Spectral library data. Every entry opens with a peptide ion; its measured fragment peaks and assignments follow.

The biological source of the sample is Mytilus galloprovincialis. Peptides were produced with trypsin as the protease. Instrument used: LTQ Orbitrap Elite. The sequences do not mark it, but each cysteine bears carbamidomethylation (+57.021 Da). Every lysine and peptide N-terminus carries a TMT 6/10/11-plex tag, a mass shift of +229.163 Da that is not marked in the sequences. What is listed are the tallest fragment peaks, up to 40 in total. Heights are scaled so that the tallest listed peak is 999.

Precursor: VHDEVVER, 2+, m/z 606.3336
110.071 281 imm(H)
158.092 74 y(1)-NH3
175.119 619 y(1)
229.118 91
230.170 999 intact tag
245.077 77
253.093 229
253.242 527
253.254 525
255.249 594
255.261 626
259.262 510
259.274 507
261.268 610
269.124 85
287.135 76 y(2)-NH3
301.244 306 a(1)
304.162 83 y(2)
329.239 191 b(1)
375.312 107
382.136 197 internal HDE
466.298 183 b(2)
481.205 217 internal HDEV
502.298 201 y(4)
580.273 105
581.324 565 b(3)
631.341 460 y(5)
682.372 254 a(4)
710.367 756 b(4)
746.368 244 y(6)
809.435 165 b(5)
883.427 305 y(7)
989.535 82
1036.511 80
1037.505 98
1039.516 77
1053.536 153
1054.530 374
1056.541 394
1211.656 281 precursor
Assignment confidence: near certain, 99%